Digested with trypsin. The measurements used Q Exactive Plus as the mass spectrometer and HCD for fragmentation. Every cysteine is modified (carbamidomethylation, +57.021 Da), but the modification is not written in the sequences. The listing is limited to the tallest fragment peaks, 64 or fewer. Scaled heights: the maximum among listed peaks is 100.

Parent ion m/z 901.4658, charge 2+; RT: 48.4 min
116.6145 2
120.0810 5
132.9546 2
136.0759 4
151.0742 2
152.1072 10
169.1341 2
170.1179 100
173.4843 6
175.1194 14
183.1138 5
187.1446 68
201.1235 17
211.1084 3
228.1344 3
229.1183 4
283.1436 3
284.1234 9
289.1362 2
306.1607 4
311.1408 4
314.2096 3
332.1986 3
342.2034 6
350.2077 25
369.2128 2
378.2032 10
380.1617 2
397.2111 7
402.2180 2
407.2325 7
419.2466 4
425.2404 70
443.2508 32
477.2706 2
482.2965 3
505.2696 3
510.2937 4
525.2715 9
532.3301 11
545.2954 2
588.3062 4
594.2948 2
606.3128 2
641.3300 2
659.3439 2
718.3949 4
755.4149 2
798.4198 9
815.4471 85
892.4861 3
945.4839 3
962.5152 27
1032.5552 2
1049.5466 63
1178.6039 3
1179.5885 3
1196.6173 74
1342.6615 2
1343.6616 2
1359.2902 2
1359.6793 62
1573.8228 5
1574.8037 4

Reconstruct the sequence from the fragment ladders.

The neutral mass calculated from the precursor m/z 901.4658 and charge 2+ is 1800.917 Da.

Stepping through the y ions from the C-terminus, beginning from water plus a proton (19.018):
y1 175.1194: +156.1016 = R
y2 306.1607: +131.0413 = M
y3 419.2466: +113.0859 = L/I
y4 532.3301: +113.0835 = L/I
y ion 718.3949: +186.0648 = maybe W, or A + D, or E + G; order not shown
y ion 815.4471: +97.0522 = P
y ion 962.5152: +147.0681 = F
y ion 1049.5466: +87.0314 = S
y ion 1196.6173: +147.0707 = F
y ion 1359.6793: +163.0620 = Y
y ion 1573.8228: +214.1435 = maybe L/I + T; order not shown
Delta (MH+ - last y): 228.10 = maybe D + L/I, or E + V, or M + P, or N + N; order not shown

Series: b; read from: N-terminus; start: a proton (1.007):
b2 229.1183: +228.1110 = maybe D + L/I, or E + V, or M + P; order not shown
b ion 443.2508: +214.1325 = maybe L/I + T; order not shown
b ion 606.3128: +163.0620 = Y

These singly charged ions give only part of the sequence: (228.1110 Da)(214.1325 Da)YFSFP(186.0648 Da)LLMR. Each L may be isoleucine.

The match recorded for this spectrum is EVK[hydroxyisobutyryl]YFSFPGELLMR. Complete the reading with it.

Gap 228.1110 -> EV (228.111)
Gap 214.1325 -> K[hydroxyisobutyryl] (214.132)
Gap 186.0648 -> GE (186.064)
Whole peptide: calculated 1800.912 Da, measured 1800.917.

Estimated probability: 0.90
Assignments:
* 815.4471 = y7
* 1196.6173 = y10
* 425.2404 = b3-H2O
* 1049.5466 = y9
* 1359.6793 = y11
* 443.2508 = b3
* 962.5152 = y8
* 350.2077 = K[hydroxyisobutyryl]Y-CO internal
* 201.1235 = a2
* 175.1194 = y1
* 532.3301 = y4
* 378.2032 = K[hydroxyisobutyryl]Y internal
* 284.1234 = PGE internal
* 798.4198 = y7-NH3
* 525.2715 = K[hydroxyisobutyryl]YF internal
* 397.2111 = PGEL internal
* 120.0810 = Imm-F
* 1573.8228 = y12
* 718.3949 = y6
* 311.1408 = YF internal
* 306.1607 = y2
* 419.2466 = y3
* 510.2937 = PGELL internal
* 136.0759 = Imm-Y
* 588.3062 = b4-H2O
* 229.1183 = b2
* 314.2096 = VK[hydroxyisobutyryl] internal
* 283.1436 = YF-CO internal
* 1178.6039 = y10-H2O
* 945.4839 = y8-NH3
* 1179.5885 = y10-NH3
* 211.1084 = b2-H2O
* 641.3300 = PGELLM internal
* 289.1362 = y2-NH3
* 1343.6616 = y11-NH3 13C
* 402.2180 = y3-NH3
* 1342.6615 = y11-NH3
* 477.2706 = VK[hydroxyisobutyryl]Y internal
* 606.3128 = b4